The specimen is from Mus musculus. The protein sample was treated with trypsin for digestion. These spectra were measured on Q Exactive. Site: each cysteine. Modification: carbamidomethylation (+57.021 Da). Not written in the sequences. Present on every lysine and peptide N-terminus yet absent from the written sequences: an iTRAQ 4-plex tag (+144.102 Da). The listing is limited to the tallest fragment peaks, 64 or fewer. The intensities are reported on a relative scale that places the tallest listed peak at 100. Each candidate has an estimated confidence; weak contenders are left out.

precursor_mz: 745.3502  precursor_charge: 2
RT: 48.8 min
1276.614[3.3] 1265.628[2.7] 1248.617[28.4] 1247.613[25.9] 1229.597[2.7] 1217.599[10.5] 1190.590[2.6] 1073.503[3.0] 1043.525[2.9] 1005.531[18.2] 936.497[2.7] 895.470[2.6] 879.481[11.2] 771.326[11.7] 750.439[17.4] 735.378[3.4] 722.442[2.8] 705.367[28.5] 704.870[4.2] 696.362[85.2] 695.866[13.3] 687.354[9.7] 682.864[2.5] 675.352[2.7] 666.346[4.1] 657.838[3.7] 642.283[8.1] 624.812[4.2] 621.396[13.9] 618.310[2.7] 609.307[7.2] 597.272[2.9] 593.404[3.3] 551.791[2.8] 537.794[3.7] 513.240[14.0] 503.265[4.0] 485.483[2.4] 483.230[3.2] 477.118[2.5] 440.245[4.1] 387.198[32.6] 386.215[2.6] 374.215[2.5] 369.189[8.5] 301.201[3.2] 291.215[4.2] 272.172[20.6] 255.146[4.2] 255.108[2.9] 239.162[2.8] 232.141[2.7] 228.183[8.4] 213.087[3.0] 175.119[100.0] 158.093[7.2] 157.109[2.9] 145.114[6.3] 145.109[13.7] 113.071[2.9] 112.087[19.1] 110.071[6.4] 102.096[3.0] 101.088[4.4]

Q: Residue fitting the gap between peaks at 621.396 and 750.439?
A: The observed gap, 129.043, agrees with the residue mass of glutamate (E), 129.043.

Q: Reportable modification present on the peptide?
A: Yes, it has phosphorylation on S7.

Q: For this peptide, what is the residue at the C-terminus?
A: Arginine (R)

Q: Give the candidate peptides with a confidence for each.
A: GFKEEGS(+79.97)PDR
Certainty: near certain
Could also be: none

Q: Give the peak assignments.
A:
imm(R-NH3) 112.087
intact tag 145.109
y1-H2O 157.109
y1-NH3 158.093
y1 175.119
int(PD) 213.087
y3-H2O 369.189
y3 387.198
b5++ 440.245
b7-H3PO4++ 503.265
y5-H3PO4 513.240
b8-H3PO4++ 551.791
a3 593.404
b9-H3PO4++ 609.307
b3 621.396
y6-H3PO4 642.283
prec-H3PO4++ 696.362
a4 722.442
b4 750.439
y7-H3PO4 771.326
b5 879.481
b6 936.497
b7-H3PO4 1005.531
y8-H3PO4 1043.525
y9-H3PO4 1190.590
b9-H3PO4 1217.599

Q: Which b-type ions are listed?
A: b3, b4, b5 and b6.

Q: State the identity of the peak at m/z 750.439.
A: m/z 750.439 corresponds to b4, i.e. the first 4 residues (GFKE), charge 1+.

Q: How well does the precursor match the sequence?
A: The computed m/z is 745.3500; the error is therefore +0.3 ppm.